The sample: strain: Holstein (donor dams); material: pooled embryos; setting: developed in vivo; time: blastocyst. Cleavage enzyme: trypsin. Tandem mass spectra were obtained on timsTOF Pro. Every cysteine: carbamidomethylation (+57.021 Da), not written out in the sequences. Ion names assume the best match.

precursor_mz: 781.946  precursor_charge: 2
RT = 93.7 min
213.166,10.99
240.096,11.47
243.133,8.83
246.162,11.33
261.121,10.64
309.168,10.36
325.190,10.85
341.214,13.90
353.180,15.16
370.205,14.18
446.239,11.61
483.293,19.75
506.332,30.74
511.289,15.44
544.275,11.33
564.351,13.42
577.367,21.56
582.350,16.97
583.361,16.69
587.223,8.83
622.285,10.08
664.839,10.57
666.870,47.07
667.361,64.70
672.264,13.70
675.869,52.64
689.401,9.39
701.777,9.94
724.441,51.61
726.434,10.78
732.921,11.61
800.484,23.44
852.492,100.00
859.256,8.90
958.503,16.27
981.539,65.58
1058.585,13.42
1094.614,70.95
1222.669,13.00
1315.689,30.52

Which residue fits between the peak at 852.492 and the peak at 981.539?
The residue matching the gap of 129.047 is glutamate (E), residue mass 129.043.

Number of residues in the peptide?
14 residues.

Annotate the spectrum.
506.33 y(4) | 577.37 y(5) +A | 724.44 y(6) +F | 852.49 y(8) +GA | 981.54 y(9) +E | 1094.61 y(10) +L | 1222.67 y(11) +Q | 675.87 y(12)^2+ +Q | 341.21 b(3) +VIQ | 582.35 b(5) +QL | 666.87 y(12)-18^2+ | 667.36 y(12)-17^2+ | 564.35 b(5)-18 | 243.13 int LE | 370.21 int IQQ | 483.29 int IQQL

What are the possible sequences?
VIQQLEGAFALVFK
How sure: high, 99%
Close rivals: none